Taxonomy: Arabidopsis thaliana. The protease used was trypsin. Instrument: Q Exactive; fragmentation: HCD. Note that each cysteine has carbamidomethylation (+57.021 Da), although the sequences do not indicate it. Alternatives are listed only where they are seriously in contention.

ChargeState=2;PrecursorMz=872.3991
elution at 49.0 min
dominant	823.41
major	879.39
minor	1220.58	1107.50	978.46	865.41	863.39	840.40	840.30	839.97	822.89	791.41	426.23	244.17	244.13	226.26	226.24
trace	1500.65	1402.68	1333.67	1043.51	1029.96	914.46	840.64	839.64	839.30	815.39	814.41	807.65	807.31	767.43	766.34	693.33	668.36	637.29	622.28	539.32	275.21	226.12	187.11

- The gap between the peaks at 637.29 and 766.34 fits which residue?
  It works out to 129.05, which fits glutamate (E) (residue mass 129.04).

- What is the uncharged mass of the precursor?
  1742.784 Da; that is (m/z − 1.00728) times 2.

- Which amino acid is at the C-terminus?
  Lysine, written K.

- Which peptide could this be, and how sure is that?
  KDS[+79.9663]IIEVGEASGSM[+15.9949]PK
Match confidence: firm, 99%
Not ruled out: -

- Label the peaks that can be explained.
  823.41 [prec-H3PO4^2], 879.39 [y9], 840.40 [prec-CH4SO^2], 1107.50 [y11], 244.17 [y2], 244.13 [b2], 1220.58 [y12], 863.39 [prec-H2O^2], 978.46 [y10], 865.41 [b7], 426.23 [b4-H3PO4], 767.43 [b7-H3PO4], 815.39 [y9-CH4SO], 539.32 [b5-H3PO4], 766.34 [b6], 1043.51 [y11-CH4SO], 637.29 [b5], 668.36 [b6-H3PO4], 693.33 [y7], 914.46 [y10-CH4SO], 622.28 [y6], 1333.67 [y13], 226.12 [b2-H2O]